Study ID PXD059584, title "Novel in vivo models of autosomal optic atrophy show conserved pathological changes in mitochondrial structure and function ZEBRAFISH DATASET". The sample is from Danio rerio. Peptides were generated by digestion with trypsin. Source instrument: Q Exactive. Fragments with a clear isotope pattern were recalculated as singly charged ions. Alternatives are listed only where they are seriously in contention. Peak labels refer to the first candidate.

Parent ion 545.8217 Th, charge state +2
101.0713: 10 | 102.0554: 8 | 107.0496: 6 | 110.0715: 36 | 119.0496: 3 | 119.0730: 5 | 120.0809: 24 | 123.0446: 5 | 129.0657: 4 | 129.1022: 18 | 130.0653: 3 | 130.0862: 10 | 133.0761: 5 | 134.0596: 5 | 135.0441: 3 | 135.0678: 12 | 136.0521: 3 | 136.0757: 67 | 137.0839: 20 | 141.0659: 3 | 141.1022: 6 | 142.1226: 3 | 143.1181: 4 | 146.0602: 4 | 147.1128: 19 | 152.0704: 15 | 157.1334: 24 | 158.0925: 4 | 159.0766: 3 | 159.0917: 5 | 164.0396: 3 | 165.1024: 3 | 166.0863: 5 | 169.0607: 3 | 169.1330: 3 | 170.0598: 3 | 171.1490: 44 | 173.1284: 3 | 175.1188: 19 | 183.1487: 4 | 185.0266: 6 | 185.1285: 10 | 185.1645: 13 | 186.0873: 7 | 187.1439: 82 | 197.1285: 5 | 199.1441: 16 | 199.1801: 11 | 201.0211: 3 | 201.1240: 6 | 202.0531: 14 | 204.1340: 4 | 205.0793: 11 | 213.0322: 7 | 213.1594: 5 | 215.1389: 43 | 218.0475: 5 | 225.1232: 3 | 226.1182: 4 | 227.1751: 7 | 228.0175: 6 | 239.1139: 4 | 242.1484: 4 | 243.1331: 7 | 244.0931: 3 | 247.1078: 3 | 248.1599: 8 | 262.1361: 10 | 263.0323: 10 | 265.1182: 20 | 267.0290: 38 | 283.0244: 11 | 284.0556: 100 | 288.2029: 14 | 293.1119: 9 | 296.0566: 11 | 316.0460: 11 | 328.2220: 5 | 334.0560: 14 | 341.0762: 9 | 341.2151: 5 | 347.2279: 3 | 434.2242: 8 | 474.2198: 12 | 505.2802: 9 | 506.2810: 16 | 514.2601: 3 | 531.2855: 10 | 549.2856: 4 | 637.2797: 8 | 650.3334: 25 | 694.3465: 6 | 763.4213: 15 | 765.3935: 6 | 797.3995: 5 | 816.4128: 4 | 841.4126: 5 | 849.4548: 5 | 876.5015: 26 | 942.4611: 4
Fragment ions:
y1: 147.1128
y2: 248.1599
y3: 347.2279
y5: 549.2856
y6: 650.3334
y7: 763.4213
y8: 876.5015
b2: 215.1389
b3: 328.2220
y1-H2O: 129.1022
y1-NH3: 130.0862
b2-H2O: 197.1285
a2: 187.1439
Proposed peptide: TIIITSDVTK 99%
Modified residues: none
Molecular formula: C48H87N11O17
Calculated mass: 1089.6281 Da
Precursor error: +0.6 ppm
Explained intensity: 23%
Cleavages seen: 7 of 9
Neutral mass: 1089.629 Da
Order taken from the database: T1-I2, S6-D7